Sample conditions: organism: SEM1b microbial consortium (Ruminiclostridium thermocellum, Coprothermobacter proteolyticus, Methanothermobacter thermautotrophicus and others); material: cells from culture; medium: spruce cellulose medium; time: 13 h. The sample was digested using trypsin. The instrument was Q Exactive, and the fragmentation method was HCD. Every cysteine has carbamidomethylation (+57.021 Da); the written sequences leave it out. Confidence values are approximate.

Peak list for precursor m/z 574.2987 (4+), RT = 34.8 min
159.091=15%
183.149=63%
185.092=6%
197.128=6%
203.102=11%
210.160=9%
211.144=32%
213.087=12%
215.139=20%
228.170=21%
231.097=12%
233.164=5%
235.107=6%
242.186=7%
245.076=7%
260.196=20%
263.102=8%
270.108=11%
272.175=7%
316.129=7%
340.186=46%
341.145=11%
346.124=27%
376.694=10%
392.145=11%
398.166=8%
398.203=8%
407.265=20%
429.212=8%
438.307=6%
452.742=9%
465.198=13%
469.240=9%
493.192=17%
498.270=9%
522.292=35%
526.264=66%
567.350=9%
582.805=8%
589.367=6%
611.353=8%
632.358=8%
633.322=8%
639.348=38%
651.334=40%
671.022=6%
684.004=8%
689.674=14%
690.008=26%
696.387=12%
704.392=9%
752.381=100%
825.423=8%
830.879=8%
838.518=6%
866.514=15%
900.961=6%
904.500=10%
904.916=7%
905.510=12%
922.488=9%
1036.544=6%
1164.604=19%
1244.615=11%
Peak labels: y2 +IK = 260.196, y3 +F = 407.265, y4 +D = 522.292, y5 +E = 651.334, y6 +T = 752.381, y6++ = 376.694, y8 +GL = 922.488, y18+++ = 689.674, b2 +KV = 228.170, b4 +PL = 438.307, b5 +E = 567.350, b7 +WI = 866.514, y2-H2O = 242.186, y5-H2O = 633.322, y8-H2O++ = 452.742, b2-H2O = 210.160, b2-NH3 = 211.144, a7 = 838.518, int. PLE = 340.186, int. TED = 346.124, int. EDF = 392.145, int. LEW = 429.212, int. TEDF = 493.192, int. PLEW = 526.264, int. PLEWI = 639.348, Imm-W = 159.091, y18+++ isotope = 690.008
Ranked matches:
- KVPLEWIKPDGAGLTEDFIK, carrying a calcium ion in place of two protons (+37.947 Da) at an undetermined site: 0.90
Neutral mass: 2293.166 Da